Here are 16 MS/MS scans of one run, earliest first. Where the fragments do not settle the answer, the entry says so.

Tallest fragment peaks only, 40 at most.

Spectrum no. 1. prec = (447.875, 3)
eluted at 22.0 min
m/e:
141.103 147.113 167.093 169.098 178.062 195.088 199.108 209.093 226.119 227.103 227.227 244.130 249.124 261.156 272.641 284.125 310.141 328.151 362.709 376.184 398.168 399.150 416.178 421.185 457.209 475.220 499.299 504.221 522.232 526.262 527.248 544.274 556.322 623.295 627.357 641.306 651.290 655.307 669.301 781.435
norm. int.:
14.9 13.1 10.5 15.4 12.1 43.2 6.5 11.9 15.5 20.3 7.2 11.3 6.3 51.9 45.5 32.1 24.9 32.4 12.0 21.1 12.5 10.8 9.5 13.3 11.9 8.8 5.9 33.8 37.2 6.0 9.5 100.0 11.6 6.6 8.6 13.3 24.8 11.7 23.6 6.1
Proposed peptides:
#1 GHPETFEPADNK	0.99
Explained intensity: 85% | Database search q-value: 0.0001 | Protein: Signal recognition particle 14 kDa protein (srp14, Q4V9I5) | Residues: 44-55 | Taxon: Danio rerio
Assigned peaks: 147.113 = y1, 261.156 = y2, 376.184 = y3, 544.274 = y5, 272.641 = y5²⁺, 195.088 = b2, 421.185 = b4, 522.232 = b5, 669.301 = b6, 244.130 = y2-NH3, 526.262 = y5-H2O, 527.248 = y5-NH3, 655.307 = y6-H2O, 504.221 = b5-H2O, 651.290 = b6-H2O, 167.093 = a2, 641.306 = a6, 141.103 = internal PA-CO, 169.098 = internal PA, 199.108 = internal PE-CO, 209.093 = internal PE-H2O, 227.103 = internal PE, 249.124 = internal TF, 284.125 = internal PAD, 310.141 = internal PET-H2O, 328.151 = internal PET, 398.168 = internal PADN, 475.220 = internal PETF

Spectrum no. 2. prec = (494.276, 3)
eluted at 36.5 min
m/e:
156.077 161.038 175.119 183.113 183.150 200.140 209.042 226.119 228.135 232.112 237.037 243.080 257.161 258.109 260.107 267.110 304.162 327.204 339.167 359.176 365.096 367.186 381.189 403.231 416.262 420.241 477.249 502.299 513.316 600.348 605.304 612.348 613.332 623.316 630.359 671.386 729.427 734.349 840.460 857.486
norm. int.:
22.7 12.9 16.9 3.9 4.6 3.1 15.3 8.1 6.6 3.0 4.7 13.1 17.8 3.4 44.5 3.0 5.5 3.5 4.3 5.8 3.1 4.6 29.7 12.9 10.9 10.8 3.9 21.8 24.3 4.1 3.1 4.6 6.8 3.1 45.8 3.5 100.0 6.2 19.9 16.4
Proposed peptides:
#1 ENVKPIEASPGIAR	0.90
Explained intensity: 14% | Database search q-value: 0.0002 | Protein: Ataxin-2 (atxn2, A2CF31) | Residues: 548-561 | Taxon: Danio rerio
Assigned peaks: 175.119 = y1, 416.262 = y4, 513.316 = y5, 257.161 = y5²⁺, 600.348 = y6, 671.386 = y7
Probably mixed in: MQVQVVER, charge 2, m/z 494.77; its peaks: 260.107 = b2, 304.162 = y2, 359.176 = b3, 403.231 = y3, 502.299 = y4, 630.359 = y5, 729.427 = y6, 857.486 = y7

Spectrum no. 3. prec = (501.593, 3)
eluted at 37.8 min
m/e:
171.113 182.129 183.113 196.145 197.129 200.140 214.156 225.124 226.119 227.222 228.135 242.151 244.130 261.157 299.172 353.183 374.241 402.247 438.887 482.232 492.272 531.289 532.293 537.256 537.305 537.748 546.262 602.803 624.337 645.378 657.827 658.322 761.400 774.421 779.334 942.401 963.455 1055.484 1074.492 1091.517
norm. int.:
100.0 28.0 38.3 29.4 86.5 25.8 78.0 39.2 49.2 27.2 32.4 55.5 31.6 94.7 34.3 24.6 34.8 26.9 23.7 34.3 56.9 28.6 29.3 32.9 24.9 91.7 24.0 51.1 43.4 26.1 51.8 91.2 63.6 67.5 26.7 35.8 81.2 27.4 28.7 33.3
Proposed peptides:
#1 AVQLQSDHSYLNK	0.99
Explained intensity: 63% | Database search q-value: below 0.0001 | Protein: Extended synaptotagmin-1 isoform X1 (esyt1b, A0A8N7T8M6) | Residues: 1107-1119 | Taxon: Danio rerio
Assigned peaks: 261.157 = y2, 374.241 = y3, 537.305 = y4, 624.337 = y5, 761.400 = y6, 963.455 = y8, 482.232 = y8²⁺, 1091.517 = y9, 546.262 = y9²⁺, 602.803 = y10²⁺, 171.113 = b2, 299.172 = b3, 244.130 = y2-NH3, 1074.492 = y9-NH3, 537.256 = y9-H2O²⁺, 537.748 = y9-NH3²⁺, 657.827 = y11-H2O²⁺, 658.322 = y11-NH3²⁺, 200.140 = internal VQ-CO, 214.156 = internal QL-CO, 228.135 = internal VQ, 242.151 = internal QL

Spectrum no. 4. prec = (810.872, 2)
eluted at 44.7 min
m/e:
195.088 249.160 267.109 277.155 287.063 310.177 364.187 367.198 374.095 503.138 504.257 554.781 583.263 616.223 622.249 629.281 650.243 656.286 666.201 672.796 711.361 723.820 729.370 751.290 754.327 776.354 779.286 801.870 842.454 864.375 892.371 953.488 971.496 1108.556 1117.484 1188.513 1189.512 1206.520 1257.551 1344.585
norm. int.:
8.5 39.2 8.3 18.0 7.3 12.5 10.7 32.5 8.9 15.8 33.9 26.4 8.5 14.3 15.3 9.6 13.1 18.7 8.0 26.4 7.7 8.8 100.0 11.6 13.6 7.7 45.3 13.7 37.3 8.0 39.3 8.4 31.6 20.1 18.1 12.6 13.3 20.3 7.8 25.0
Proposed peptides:
#1 LYSC[+45.9877]HELPQHGYK	0.90
Assigned peaks: 310.177 = y2, 367.198 = y3, 504.257 = y4, 729.370 = y6, 842.454 = y7, 971.496 = y8, 1108.556 = y9, 554.781 = y9²⁺, 1257.551 = y10, 629.281 = y10²⁺, 1344.585 = y11, 672.796 = y11²⁺, 754.327 = y12²⁺, 277.155 = b2, 364.187 = b3, 650.243 = b5, 779.286 = b6, 892.371 = b7, 1117.484 = b9, 656.286 = b11²⁺, 953.488 = y8-H2O, 249.160 = a2, 622.249 = a5, 751.290 = a6, 864.375 = a7, 801.870 = precursor-H2O²⁺, 195.088 = internal HG, 267.109 = internal HE, 287.063 = internal C[+45.9877]H, 374.095 = internal SC[+45.9877]H, 503.138 = internal SC[+45.9877]HE, 583.263 = internal PQHGY

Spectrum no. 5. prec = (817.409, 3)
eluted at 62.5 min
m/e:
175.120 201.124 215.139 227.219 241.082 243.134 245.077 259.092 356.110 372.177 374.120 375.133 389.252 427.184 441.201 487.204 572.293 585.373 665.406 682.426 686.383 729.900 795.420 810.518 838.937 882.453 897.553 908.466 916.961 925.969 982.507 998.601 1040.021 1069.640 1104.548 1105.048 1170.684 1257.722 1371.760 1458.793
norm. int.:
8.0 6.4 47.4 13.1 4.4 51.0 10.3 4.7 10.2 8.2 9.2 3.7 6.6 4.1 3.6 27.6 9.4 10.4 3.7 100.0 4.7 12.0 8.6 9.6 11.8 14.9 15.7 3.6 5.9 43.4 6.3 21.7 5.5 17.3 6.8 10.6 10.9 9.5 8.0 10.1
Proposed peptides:
#1 LEEDISSSMSNSTATSKPPVTLR	0.99
Explained intensity: 93% | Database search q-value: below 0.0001 | Protein: Pcbp2 protein (pcbp2, Q7ZVK5) | Residues: 79-101 | Taxon: Danio rerio
Assigned peaks: 175.120 = y1, 389.252 = y3, 585.373 = y5, 682.426 = y6, 810.518 = y7, 897.553 = y8, 998.601 = y9, 1069.640 = y10, 1170.684 = y11, 1257.722 = y12, 1371.760 = y13, 686.383 = y13²⁺, 1458.793 = y14, 729.900 = y14²⁺, 795.420 = y15²⁺, 838.937 = y16²⁺, 882.453 = y17²⁺, 925.969 = y18²⁺, 982.507 = y19²⁺, 1040.021 = y20²⁺, 1104.548 = y21²⁺, 243.134 = b2, 372.177 = b3, 487.204 = b4, 916.961 = y18-H2O²⁺, 215.139 = a2, 201.124 = internal IS, 241.082 = internal EE-H2O, 245.077 = internal ED, 259.092 = internal EE, 356.110 = internal EED-H2O, 374.120 = internal EED, 1105.048 = y21²⁺ iso1

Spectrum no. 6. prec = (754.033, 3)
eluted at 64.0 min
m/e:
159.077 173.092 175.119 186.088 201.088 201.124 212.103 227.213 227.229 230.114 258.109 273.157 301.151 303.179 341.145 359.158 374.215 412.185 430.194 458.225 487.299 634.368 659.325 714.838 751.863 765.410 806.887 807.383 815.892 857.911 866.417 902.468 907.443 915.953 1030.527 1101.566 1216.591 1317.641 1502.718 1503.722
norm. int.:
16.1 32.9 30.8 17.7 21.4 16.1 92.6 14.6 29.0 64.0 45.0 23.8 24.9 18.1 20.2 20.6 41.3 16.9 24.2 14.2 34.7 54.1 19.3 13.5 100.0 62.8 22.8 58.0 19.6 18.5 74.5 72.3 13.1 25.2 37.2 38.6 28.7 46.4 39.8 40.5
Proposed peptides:
#1 ATGAEVTQGQTDAQHMFLAQR	0.99
Explained intensity: 95% | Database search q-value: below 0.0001 | Protein: Spectrin beta chain (sptbn2, A0AB32TRJ9) | Residues: 1126-1146 | Taxon: Danio rerio
Assigned peaks: 175.119 = y1, 303.179 = y2, 374.215 = y3, 487.299 = y4, 634.368 = y5, 765.410 = y6, 902.468 = y7, 1030.527 = y8, 1101.566 = y9, 1216.591 = y10, 1317.641 = y11, 659.325 = y11²⁺, 1502.718 = y13, 751.863 = y13²⁺, 815.892 = y14²⁺, 866.417 = y15²⁺, 915.953 = y16²⁺, 173.092 = b2, 230.114 = b3, 301.151 = b4, 430.194 = b5, 714.838 = y12-NH3²⁺, 806.887 = y14-H2O²⁺, 807.383 = y14-NH3²⁺, 857.911 = y15-NH3²⁺, 907.443 = y16-NH3²⁺, 212.103 = b3-H2O, 412.185 = b5-H2O, 273.157 = a4, 159.077 = internal TG, 186.088 = internal QG, 201.088 = internal AE, 201.124 = internal VT, 258.109 = internal GAE, 359.158 = internal TGAE, 458.225 = internal EVTQ, 1503.722 = y13 iso1

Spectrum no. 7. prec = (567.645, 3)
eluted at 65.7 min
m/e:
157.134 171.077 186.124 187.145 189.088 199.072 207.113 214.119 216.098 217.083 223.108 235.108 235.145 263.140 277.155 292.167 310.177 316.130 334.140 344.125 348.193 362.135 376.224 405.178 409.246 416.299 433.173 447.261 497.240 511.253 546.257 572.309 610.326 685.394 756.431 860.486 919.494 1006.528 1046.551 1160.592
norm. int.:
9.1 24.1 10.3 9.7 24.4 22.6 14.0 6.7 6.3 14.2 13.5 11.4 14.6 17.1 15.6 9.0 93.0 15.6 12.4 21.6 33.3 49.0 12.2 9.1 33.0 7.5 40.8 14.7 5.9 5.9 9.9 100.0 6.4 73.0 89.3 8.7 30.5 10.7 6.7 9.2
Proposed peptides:
#1 LTNVLNGESLEDIRK	0.90
Explained intensity: 14% | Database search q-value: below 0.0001 | Protein: Protein HIRA (hira, A2CEX6) | Residues: 429-443 | Taxon: Danio rerio
Assigned peaks: 416.299 = y3, 860.486 = y7, 1046.551 = y9, 1160.592 = y10, 756.431 = y6-NH3, 187.145 = a2
Probably mixed in: ESYAIYVYK, charge 2, m/z 568.29; its peaks: 217.083 = b2, 310.177 = y2, 409.246 = y3, 572.309 = y4, 685.394 = y5, 919.494 = y7, 1006.528 = y8

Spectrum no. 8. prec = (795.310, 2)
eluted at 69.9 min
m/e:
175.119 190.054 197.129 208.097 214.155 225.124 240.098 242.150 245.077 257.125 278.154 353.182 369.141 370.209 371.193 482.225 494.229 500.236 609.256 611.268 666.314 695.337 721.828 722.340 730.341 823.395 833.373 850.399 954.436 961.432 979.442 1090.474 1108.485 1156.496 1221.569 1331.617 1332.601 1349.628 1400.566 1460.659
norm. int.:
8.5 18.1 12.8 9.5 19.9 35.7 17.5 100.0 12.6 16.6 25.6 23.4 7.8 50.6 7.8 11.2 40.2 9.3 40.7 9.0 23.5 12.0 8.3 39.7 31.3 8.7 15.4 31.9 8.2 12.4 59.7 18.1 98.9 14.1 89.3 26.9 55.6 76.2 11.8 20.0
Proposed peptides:
#1 [Acetyl]-M[Oxidation]DESDMQYEVER	0.90
Explained intensity: 7% | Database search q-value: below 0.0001 | Protein: Embryonic polyadenylate-binding protein 2 isoform X1 (pabpn1l, A0A8M9QC75) | Residues: 1-12 | Taxon: Danio rerio
Assigned peaks: 175.119 = y1, 695.337 = y5, 823.395 = y6, 954.436 = y7, 1156.496 = y9, 1400.566 = y11, 190.054 = b1
Probably mixed in: IQQLEEQLDSEMK, charge 2, m/z 795.89; its peaks: 242.150 = b2, 278.154 = y2, 370.209 = b3, 494.229 = y4, 609.256 = y5, 722.340 = y6, 850.399 = y7, 979.442 = y8, 1108.485 = y9, 1221.569 = y10, 1349.628 = y11

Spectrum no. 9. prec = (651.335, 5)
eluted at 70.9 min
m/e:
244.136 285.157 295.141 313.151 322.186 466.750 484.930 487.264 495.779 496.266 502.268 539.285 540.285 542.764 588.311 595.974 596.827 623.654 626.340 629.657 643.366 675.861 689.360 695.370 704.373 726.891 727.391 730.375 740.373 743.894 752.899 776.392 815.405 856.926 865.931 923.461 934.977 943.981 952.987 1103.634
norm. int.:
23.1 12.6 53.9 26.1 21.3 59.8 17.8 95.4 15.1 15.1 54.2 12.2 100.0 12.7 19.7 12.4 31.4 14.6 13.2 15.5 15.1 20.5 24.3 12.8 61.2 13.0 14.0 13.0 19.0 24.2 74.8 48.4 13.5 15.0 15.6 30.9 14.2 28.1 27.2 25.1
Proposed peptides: no reliable match

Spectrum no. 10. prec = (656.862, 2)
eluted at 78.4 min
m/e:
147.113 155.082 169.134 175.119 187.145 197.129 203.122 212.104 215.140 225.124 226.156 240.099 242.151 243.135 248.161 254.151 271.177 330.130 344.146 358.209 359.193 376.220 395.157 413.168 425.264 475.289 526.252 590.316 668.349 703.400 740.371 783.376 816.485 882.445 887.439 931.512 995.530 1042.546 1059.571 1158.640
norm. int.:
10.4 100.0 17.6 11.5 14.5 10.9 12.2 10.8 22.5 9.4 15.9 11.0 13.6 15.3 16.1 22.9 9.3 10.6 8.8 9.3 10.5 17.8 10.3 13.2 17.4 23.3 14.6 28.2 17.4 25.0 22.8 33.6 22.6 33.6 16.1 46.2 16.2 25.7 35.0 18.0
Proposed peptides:
#1 GPVQDLLDVQTK	0.99
Explained intensity: 57% | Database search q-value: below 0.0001 | Protein: Zona pellucida sperm-binding protein 3 (zp3e, A7MBZ6) | Residues: 74-85 | Taxon: Danio rerio
Assigned peaks: 147.113 = y1, 248.161 = y2, 376.220 = y3, 475.289 = y4, 590.316 = y5, 703.400 = y6, 816.485 = y7, 931.512 = y8, 1059.571 = y9, 1158.640 = y10, 155.082 = b2, 254.151 = b3, 358.209 = y3-H2O, 359.193 = y3-NH3, 1042.546 = y9-NH3, 226.156 = a3, 169.134 = internal PV-CO, 197.129 = internal PV
Probably mixed in: LQQELDDMLVDQDHLR, charge 3, m/z 656.66; its peaks: 175.119 = y1, 242.151 = b2, 425.264 = y3, 668.349 = y5, 783.376 = y6, 882.445 = y7, 995.530 = y8

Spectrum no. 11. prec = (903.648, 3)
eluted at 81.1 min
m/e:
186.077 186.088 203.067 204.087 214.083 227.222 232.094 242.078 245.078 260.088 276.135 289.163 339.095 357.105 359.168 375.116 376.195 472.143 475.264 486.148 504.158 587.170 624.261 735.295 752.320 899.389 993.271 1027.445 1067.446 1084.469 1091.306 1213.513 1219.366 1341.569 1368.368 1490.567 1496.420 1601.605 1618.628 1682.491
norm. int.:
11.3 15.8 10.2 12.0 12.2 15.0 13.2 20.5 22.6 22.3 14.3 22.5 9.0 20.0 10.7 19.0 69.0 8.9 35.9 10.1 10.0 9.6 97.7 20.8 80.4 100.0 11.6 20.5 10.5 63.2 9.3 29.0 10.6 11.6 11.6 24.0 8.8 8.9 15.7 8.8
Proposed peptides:
#1 DGSDEEDC[+45.9877]GHQC[+45.9877]QEGQFQC[+45.9877]VSGGR	0.90
Protein: Uncharacterized protein si:dkey-88l16.3 isoform X1 (si:dkey-88l16.3, A0AC58GLH5) | Residues: 1857-1880 | Taxon: Danio rerio
Assigned peaks: 289.163 = y3, 376.195 = y4, 475.264 = y5, 624.261 = y6, 752.320 = y7, 899.389 = y8, 1027.445 = y9, 1084.469 = y10, 1213.513 = y11, 1341.569 = y12, 1490.567 = y13, 1618.628 = y14, 260.088 = b3, 375.116 = b4, 504.158 = b5, 1091.306 = b10, 1219.366 = b11, 1368.368 = b12, 1496.420 = b13, 1682.491 = b15, 359.168 = y4-NH3, 735.295 = y7-NH3, 1067.446 = y10-NH3, 1601.605 = y14-NH3, 242.078 = b3-H2O, 357.105 = b4-H2O, 486.148 = b5-H2O, 232.094 = a3, 186.088 = internal GQ, 203.067 = internal SD, 245.078 = internal DE, 276.135 = internal QF, 472.143 = internal C[+45.9877]GHQ

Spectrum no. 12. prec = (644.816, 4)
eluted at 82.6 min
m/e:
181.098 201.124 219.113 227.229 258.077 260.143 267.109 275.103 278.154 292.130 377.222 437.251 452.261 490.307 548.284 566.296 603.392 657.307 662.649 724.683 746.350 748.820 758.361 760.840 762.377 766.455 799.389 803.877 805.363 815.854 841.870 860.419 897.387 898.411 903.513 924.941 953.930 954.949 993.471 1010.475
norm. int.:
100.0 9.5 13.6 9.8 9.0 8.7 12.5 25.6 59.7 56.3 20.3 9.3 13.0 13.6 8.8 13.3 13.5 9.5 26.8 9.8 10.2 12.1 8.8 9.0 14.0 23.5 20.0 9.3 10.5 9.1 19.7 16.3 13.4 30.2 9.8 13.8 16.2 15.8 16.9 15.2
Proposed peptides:
#1 YQLSVHELDESEENHYLLVMK	0.99
Explained intensity: 54% | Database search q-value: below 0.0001 | Protein: Sodium/potassium-transporting ATPase subunit alpha (atp1a3a, Q6P271) | Residues: 488-508 | Taxon: Danio rerio
Assigned peaks: 278.154 = y2, 377.222 = y3, 490.307 = y4, 603.392 = y5, 766.455 = y6, 903.513 = y7, 452.261 = y7²⁺, 803.877 = y13²⁺, 860.419 = y14²⁺, 924.941 = y15²⁺, 993.471 = y16²⁺, 662.649 = y16³⁺, 724.683 = y18³⁺, 762.377 = y19³⁺, 292.130 = b2, 260.143 = y2-H2O, 275.103 = b2-NH3, 897.387 = b15-NH3²⁺, 201.124 = internal LS, 267.109 = internal HE, 437.251 = internal LSVH

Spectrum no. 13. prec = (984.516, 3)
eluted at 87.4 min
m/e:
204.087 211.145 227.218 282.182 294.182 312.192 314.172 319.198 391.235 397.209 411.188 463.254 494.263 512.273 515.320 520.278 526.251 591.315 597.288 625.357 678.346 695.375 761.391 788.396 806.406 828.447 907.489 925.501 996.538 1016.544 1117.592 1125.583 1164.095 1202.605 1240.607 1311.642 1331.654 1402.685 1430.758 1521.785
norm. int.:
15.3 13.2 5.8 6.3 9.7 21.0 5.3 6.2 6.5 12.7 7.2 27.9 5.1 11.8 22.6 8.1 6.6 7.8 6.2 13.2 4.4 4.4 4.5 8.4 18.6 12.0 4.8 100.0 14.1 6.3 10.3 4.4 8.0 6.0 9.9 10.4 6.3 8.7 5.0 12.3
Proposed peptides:
#1 EAIPLTPPPVEASQPIADEAPPSEPVTAK	0.85
Explained intensity: 78% | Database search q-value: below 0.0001 | Protein: MICOS complex subunit (apool, Q58EI3) | Residues: 402-430 | Taxon: Danio rerio
Assigned peaks: 319.198 = y3, 515.320 = y5, 828.447 = y8, 925.501 = y9, 463.254 = y9²⁺, 996.538 = y10, 1125.583 = y11, 1240.607 = y12, 1311.642 = y13, 1521.785 = y15, 761.391 = y15²⁺, 1164.095 = y23²⁺, 314.172 = b3, 625.357 = b6, 1430.758 = b14, 907.489 = y9-H2O, 211.145 = internal IP, 282.182 = internal AIP, 294.182 = internal PPV, 312.192 = internal PLT, 391.235 = internal PPPV, 397.209 = internal PVEA, 411.188 = internal PPSE, 494.263 = internal PPVEA, 520.278 = internal PPPVE, 526.251 = internal PIADE, 591.315 = internal PPPVEA, 597.288 = internal PIADEA

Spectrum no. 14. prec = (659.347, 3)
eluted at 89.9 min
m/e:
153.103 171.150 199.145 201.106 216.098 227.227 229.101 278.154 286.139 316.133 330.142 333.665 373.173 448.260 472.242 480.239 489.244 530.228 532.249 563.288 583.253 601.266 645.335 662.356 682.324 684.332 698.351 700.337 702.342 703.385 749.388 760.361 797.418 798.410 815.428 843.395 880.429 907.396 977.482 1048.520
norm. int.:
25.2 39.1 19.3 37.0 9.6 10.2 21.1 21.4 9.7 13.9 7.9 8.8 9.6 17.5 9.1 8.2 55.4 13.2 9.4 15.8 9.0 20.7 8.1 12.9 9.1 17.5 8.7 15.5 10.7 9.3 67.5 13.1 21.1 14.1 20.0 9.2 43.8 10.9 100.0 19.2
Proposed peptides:
#1 VVSQNSSLLAPMSVDAVMK	0.99
Explained intensity: 80% | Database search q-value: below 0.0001 | Protein: T-complex protein 1 subunit delta (cct4, Q6PH46) | Residues: 169-187 | Taxon: Danio rerio
Assigned peaks: 278.154 = y2, 448.260 = y4, 563.288 = y5, 662.356 = y6, 749.388 = y7, 880.429 = y8, 977.482 = y9, 489.244 = y9²⁺, 1048.520 = y10, 199.145 = b2, 702.342 = b7, 815.428 = b8, 645.335 = y6-NH3, 480.239 = y9-H2O²⁺, 684.332 = b7-H2O, 797.418 = b8-H2O, 171.150 = a2, 201.106 = internal PM-CO, 216.098 = internal SQ, 229.101 = internal PM, 286.139 = internal VDA, 316.133 = internal PMS, 330.142 = internal SQN, 373.173 = internal SVDA, 530.228 = internal PMSVD, 601.266 = internal PMSVDA

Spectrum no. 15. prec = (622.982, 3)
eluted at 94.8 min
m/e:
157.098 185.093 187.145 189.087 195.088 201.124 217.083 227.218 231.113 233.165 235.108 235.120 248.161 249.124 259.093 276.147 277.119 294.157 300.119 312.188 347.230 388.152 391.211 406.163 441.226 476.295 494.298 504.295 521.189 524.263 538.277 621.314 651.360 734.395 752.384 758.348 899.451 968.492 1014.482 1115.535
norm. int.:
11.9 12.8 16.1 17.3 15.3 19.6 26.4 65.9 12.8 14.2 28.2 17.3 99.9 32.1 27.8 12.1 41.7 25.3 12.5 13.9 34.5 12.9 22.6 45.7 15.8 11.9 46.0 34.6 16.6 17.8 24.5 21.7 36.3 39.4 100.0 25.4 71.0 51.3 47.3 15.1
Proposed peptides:
#1 LPHGVFTTDFEEFVTK	0.99
Explained intensity: 79% | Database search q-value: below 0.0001 | Protein: Dual specificity mitogen-activated protein kinase kinase 2 (map2k2a, Q1LY62) | Residues: 330-345 | Taxon: Danio rerio
Assigned peaks: 248.161 = y2, 347.230 = y3, 494.298 = y4, 752.384 = y6, 899.451 = y7, 1014.482 = y8, 504.295 = b5, 651.360 = b6, 968.492 = b9, 476.295 = y4-H2O, 441.226 = y7-H2O²⁺, 734.395 = b7-H2O, 157.098 = internal GV, 189.087 = internal TD-CO, 195.088 = internal HG, 201.124 = internal VT, 217.083 = internal TD, 231.113 = internal FT-H2O, 235.120 = internal PH, 249.124 = internal FT, 259.093 = internal EE, 277.119 = internal FE, 294.157 = internal HGV, 388.152 = internal FEE-H2O, 391.211 = internal PHGV, 406.163 = internal FEE, 521.189 = internal DFEE, 538.277 = internal PHGVF

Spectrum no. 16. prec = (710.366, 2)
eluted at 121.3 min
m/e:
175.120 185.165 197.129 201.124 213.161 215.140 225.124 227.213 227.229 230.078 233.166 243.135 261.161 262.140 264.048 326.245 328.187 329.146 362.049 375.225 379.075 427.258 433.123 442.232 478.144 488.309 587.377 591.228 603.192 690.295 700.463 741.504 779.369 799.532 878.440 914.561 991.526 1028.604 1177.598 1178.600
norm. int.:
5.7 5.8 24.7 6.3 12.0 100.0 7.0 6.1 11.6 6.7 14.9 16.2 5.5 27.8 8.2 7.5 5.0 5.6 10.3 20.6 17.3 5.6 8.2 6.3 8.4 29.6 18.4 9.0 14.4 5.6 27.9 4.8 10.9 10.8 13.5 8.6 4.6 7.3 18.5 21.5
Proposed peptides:
#1 EIC[+45.9877]NDVLVLLDK	0.90
Protein: Tyrosine 3-monooxygenase/tryptophan 5-monooxygenase activation protein, beta polypeptide like (ywhabl, Q6PC82) | Residues: 92-103 | Taxon: Danio rerio
Assigned peaks: 262.140 = y2, 375.225 = y3, 488.309 = y4, 587.377 = y5, 700.463 = y6, 799.532 = y7, 914.561 = y8, 1028.604 = y9, 1177.598 = y10, 243.135 = b2, 225.124 = b2-H2O, 603.192 = b5-H2O, 215.140 = a2, 185.165 = internal VL-CO, 213.161 = internal VL, 230.078 = internal ND, 264.048 = internal C[+45.9877]N, 326.245 = internal LVL, 328.187 = internal DVL, 329.146 = internal NDV, 379.075 = internal C[+45.9877]ND, 427.258 = internal DVLV, 442.232 = internal NDVL, 478.144 = internal C[+45.9877]NDV, 1178.600 = y10 iso1

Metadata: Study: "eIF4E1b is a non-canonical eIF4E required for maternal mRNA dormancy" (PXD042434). Sample species: Danio rerio. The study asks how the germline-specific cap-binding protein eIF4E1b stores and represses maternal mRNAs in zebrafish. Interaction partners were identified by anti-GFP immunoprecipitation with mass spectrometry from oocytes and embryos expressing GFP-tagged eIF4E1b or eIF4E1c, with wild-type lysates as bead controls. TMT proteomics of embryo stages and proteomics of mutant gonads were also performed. Proteolysis was carried out with trypsin. Frag. method: HCD.